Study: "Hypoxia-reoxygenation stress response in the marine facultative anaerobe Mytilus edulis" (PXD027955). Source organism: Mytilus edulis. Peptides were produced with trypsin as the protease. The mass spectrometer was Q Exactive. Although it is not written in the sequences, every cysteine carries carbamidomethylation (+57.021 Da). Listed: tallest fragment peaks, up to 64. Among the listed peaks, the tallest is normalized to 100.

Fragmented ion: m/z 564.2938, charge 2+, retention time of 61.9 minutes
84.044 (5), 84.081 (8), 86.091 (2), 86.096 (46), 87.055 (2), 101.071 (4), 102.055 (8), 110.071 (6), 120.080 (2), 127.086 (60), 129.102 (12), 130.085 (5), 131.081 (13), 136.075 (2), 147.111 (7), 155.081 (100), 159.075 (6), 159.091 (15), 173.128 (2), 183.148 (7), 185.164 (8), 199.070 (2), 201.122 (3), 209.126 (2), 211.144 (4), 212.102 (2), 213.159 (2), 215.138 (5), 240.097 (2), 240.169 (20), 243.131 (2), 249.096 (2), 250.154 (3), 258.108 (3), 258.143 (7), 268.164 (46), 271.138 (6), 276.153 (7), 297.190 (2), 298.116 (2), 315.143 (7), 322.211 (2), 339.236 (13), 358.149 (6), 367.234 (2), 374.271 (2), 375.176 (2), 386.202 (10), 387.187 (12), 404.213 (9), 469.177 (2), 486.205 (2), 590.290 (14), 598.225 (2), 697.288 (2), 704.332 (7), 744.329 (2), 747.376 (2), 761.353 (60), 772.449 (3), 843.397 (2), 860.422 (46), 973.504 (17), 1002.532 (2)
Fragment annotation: 147.11 = y1 +K | 276.15 = y2 +E | 404.21 = y3 +Q | 590.29 = y4 +W | 704.33 = y5 +N | 761.35 = y6 +G | 860.42 = y7 +V | 973.50 = y8 +L | 155.08 = b2 +GP | 268.16 = b3 +L | 367.23 = b4 +V | 129.10 = y1-H2O | 130.09 = y1-NH3 | 258.14 = y2-H2O | 386.20 = y3-H2O | 387.19 = y3-NH3 | 744.33 = y6-NH3 | 843.40 = y7-NH3 | 250.15 = b3-H2O | 127.09 = a2 | 240.17 = a3 | 339.24 = a4 | 183.15 = PL-CO internal | 185.16 = LV-CO internal | 211.14 = PL internal | 213.16 = LV internal | 240.10 = QE-H2O internal | 258.11 = QE internal | 271.14 = VGN internal | 315.14 = WQ internal | 358.15 = GNW internal | 486.21 = GNWQ internal | 84.04 = imm E-H2O | 84.08 = imm K-NH3 | 86.10 = imm L/I | 87.06 = imm N | 101.07 = imm Q | 102.06 = imm E | 159.09 = imm W
Best candidate: GPLVGNWQEK (0.99)
Explained intensity: 89%; Source protein: Phosphatidylinositol transfer protein N-terminal domain-containing protein (MEDL_17288, A0A8S3R4W8); Species: Mytilus edulis; Observed mass: 1126.573 Da; Order taken from the database: G1-P2